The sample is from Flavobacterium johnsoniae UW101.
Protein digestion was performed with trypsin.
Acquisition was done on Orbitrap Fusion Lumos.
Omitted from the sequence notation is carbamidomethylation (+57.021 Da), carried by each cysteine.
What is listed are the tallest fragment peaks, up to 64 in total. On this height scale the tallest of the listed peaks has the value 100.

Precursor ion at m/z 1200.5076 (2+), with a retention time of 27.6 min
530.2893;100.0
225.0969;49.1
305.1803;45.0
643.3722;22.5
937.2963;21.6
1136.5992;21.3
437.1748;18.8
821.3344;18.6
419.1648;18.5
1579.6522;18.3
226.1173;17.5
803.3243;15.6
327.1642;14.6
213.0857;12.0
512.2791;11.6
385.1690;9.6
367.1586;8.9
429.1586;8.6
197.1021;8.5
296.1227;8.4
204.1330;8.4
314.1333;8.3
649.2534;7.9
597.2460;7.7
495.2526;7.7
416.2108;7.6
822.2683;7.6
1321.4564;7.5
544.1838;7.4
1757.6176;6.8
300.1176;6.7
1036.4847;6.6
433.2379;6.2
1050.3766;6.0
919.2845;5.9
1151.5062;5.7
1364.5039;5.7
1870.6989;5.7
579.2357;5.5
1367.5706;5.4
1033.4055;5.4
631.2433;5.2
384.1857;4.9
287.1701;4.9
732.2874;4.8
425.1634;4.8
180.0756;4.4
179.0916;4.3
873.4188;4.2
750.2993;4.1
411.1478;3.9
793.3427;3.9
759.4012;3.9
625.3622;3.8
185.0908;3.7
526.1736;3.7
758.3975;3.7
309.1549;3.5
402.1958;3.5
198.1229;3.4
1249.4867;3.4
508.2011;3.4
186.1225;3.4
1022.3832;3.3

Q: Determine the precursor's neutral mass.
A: 2399.001 Da [(m/z − 1.00728) × 2].

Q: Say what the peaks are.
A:
SP internal	185.0908
y2-H2O+	186.1225
a2+	197.1021
PQ-CO internal	198.1229
y2+	204.1330
PD internal	213.0857
b2+	225.0969
PQ internal	226.1173
y3-H2O+	287.1701
PDT-H2O internal	296.1227
SPD internal	300.1176
y3+	305.1803
PQT-H2O internal	309.1549
PDT internal	314.1333
PQT internal	327.1642
PQTG internal	384.1857
PDTA internal	385.1690
y4-NH3+	416.2108
b4-H2O+	419.1648
PDPD internal	425.1634
DPDT internal	429.1586
y4+	433.2379
b4+	437.1748
y5-H2O+	512.2791
y5+	530.2893
PDTDD internal	544.1838
PDPDTA internal	597.2460
y6-H2O+	625.3622
b6-H2O+	631.2433
y6+	643.3722
b6+	649.2534
b7-H2O+	732.2874
b7+	750.2993
y7+	758.3975
a8+	793.3427
b8-H2O+	803.3243
b8+	821.3344
y8+	873.4188
b10+	1033.4055
y9+	1036.4847
y10+	1151.5062
b12+	1249.4867
b13+	1364.5039
y12+	1367.5706
y14+	1579.6522
b16+	1757.6176
b17+	1870.6989

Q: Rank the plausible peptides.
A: HSPDPDTAPDTDDYDDLPQTGK
Match probability: 90%

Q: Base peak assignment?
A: m/z: 530.2893 | Ion: y5+ | Description: the last 5 residues (PQTGK), charge 1+